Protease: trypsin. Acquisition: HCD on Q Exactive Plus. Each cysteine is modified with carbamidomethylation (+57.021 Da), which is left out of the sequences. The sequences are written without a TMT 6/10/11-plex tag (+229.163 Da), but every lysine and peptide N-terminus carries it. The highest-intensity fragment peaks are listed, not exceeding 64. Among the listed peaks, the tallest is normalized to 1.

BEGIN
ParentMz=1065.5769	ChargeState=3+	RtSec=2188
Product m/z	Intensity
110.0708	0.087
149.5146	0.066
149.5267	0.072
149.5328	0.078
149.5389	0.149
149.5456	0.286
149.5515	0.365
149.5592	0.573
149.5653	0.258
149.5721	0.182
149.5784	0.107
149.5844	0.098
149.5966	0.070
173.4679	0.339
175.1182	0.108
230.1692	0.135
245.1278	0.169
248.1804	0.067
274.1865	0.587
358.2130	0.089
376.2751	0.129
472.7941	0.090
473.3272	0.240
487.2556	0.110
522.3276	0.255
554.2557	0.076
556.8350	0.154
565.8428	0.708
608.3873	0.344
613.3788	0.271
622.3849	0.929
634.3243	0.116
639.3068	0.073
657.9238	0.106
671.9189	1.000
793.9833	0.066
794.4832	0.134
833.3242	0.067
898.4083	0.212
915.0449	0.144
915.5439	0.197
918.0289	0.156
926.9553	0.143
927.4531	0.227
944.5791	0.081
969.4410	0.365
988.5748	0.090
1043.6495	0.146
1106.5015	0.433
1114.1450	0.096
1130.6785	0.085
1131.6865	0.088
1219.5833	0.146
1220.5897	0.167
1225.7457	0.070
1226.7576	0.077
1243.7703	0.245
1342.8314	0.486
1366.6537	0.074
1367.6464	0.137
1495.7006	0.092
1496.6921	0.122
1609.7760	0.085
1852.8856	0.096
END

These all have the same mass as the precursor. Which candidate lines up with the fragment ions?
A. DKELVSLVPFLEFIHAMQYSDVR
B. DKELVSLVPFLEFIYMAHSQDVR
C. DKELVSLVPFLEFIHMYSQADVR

Pick A, DKELVSLVPFLEFIHAMQYSDVR. b and y ions that find a matching peak: 24 for A, 21 for B and 22 for C.

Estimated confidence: near certain, 99%
Identified fragments: 110.0708 = imm(H); 175.1182 = y1; 230.1692 = tag ion; 245.1278 = int. PF; 274.1865 = y2; 358.2130 = int. PFL; 472.7941 = b4^2; 487.2556 = int. PFLE; 522.3276 = b5^2; 556.8350 = b6-18^2; 565.8428 = b6^2; 613.3788 = b7-18^2; 622.3849 = b7^2; 634.3243 = int. PFLEF; 639.3068 = y5; 671.9189 = b8^2; 793.9833 = b10^2; 898.4083 = y7; 915.0449 = b12^2; 915.5439 = b12^2+i; 926.9553 = y15^2; 927.4531 = y15^2+i; 944.5791 = b4; 969.4410 = y8; 988.5748 = b13^2; 1043.6495 = b5; 1106.5015 = y9; 1130.6785 = b6; 1131.6865 = b6+i; 1219.5833 = y10; 1220.5897 = y10+i; 1225.7457 = b7-18; 1226.7576 = b7-18+i; 1243.7703 = b7; 1342.8314 = b8; 1366.6537 = y11; 1495.7006 = y12; 1496.6921 = y12+i; 1852.8856 = y15